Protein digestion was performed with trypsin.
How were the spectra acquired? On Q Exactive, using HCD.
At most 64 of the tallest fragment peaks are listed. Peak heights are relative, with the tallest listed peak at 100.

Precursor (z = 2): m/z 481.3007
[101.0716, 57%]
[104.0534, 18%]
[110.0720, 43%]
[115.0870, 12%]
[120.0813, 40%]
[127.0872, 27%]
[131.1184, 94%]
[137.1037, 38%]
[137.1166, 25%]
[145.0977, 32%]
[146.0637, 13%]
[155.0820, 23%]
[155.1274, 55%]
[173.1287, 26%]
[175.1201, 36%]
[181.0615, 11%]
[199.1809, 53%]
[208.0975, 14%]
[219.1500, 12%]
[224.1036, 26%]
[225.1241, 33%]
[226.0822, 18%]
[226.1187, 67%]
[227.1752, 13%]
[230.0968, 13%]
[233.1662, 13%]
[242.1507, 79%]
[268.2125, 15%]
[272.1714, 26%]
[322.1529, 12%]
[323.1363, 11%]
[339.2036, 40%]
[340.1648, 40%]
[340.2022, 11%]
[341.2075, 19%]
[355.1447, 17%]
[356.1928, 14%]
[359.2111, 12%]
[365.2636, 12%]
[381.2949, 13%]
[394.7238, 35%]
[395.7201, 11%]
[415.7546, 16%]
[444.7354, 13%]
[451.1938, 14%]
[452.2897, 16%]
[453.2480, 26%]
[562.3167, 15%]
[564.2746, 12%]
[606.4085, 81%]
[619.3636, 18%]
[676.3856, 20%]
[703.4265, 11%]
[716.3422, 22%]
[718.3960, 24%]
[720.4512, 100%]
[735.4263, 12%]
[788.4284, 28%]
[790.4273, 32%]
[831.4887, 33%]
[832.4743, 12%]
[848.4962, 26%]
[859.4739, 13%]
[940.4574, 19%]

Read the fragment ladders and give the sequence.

The precursor at m/z 481.3007, charge 2+, has a neutral mass of 960.587 Da.

y ions in order from the C-terminus, measured from water plus a proton (19.018):
y1 155.1274: +136.1096 = K(+8.01)
y2 268.2125: +113.0851 = L/I
y3 381.2949: +113.0824 = L/I
y5 606.4085: +225.1136 = a gap that could be P + Q
y6 720.4512: +114.0427 = N
y7 848.4962: +128.0450 = Q
Remaining mass between the last y ion and MH+: 113.10 = L/I

b ladder from the N-terminus, baseline proton = 1.007:
b2 242.1507: +241.1434 = a gap that could be L/I + Q
b3 356.1928: +114.0421 = N
b4 453.2480: +97.0552 = P

Across the two ladders, b 453.2480 to the complement of y 381.2949: 128.06 = Q

IQNPQILK[Label:13C(6)15N(2)], calculated mass 960.585 Da, is the peptide that was matched. The mass differences alone cannot distinguish L from I.

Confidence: confident, 99%
Explained peaks: [(101.0716, "imm(Q)"), (137.1166, "y1-H2O"), (155.1274, "y1"), (225.1241, "b2-NH3"), (242.1507, "b2"), (268.2125, "y2"), (339.2036, "internal PQI"), (340.1648, "internal QNP"), (356.1928, "b3"), (381.2949, "y3"), (452.2897, "internal PQIL"), (453.2480, "b4"), (564.2746, "b5-NH3"), (606.4085, "y5"), (676.3856, "b6-H2O"), (703.4265, "y6-NH3"), (720.4512, "y6"), (831.4887, "y7-NH3"), (848.4962, "y7")]